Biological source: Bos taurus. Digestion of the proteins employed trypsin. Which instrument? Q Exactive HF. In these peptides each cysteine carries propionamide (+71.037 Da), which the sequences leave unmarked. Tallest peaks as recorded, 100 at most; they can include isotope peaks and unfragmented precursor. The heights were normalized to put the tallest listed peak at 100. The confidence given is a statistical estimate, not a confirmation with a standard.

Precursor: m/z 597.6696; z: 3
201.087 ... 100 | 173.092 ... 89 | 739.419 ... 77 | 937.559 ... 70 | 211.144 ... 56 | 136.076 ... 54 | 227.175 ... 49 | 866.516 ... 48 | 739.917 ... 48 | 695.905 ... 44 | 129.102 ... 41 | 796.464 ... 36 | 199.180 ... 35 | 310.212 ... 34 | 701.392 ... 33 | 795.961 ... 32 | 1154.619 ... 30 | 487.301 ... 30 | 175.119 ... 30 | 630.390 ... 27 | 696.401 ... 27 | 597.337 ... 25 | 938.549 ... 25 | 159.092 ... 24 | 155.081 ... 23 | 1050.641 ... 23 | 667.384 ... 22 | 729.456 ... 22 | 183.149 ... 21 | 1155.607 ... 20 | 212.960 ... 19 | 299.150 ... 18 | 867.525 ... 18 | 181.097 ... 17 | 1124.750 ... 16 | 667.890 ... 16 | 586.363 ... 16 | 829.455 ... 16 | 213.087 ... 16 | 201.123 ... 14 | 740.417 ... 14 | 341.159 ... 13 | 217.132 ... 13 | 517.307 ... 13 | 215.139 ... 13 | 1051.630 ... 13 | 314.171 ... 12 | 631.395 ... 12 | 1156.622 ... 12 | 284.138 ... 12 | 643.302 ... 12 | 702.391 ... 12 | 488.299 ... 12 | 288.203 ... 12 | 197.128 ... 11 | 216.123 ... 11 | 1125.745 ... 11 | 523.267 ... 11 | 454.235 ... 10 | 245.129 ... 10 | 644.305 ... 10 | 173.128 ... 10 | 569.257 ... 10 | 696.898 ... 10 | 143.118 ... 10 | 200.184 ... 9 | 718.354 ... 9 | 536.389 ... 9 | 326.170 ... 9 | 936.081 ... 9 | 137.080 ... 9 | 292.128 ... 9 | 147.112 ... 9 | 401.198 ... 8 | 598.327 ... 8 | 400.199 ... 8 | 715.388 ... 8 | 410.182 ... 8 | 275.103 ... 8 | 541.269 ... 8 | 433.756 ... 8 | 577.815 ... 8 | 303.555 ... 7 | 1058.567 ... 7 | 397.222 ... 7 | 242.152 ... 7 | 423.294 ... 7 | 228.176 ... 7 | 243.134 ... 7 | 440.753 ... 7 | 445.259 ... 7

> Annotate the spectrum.
m/z 175.12: y1 +R
m/z 288.20: y2 +L
m/z 517.31: y4 +QT
m/z 630.39: y5 +I
m/z 729.46: y6 +V
m/z 866.52: y7 +H
m/z 433.76: y7(2+)
m/z 937.56: y8 +A
m/z 1050.64: y9 +L
m/z 667.38: y11(2+) +PW
m/z 695.91: y12(2+) +G
m/z 739.42: y13(2+) +S
m/z 795.96: y14(2+) +L
m/z 201.09: b2 +AE
m/z 314.17: b3 +L
m/z 401.20: b4 +S
m/z 173.09: a2
m/z 155.08: int GP
m/z 173.13: int LS-CO
m/z 197.13: int TL-H2O
m/z 201.12: int LS
m/z 215.14: int TL
m/z 243.13: int EL
m/z 284.14: int PW
m/z 341.16: int GPW
m/z 397.22: int PWL
m/z 159.09: Imm-W
m/z 631.40: y5 isotope
m/z 667.89: y11(2+) isotope
m/z 696.40: y12(2+) isotope
m/z 696.90: y12(2+) 2nd isotope
m/z 739.92: y13(2+) isotope
m/z 740.42: y13(2+) 2nd isotope
m/z 796.46: y14(2+) isotope
m/z 867.53: y7 isotope

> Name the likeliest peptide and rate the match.
AELSGPWLAHVIQTLR, high

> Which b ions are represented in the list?
b2, b3 and b4.

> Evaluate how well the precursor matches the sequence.
m/z (calc) = 597.6686; error = +1.7 ppm.

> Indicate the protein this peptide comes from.
Exocyst complex component 2 (EXOC2, E1BDW9), residues 541 to 556.

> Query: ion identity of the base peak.
Ion: b2. m/z: 201.087. Corresponds to the first 2 residues (AE), charge 1+.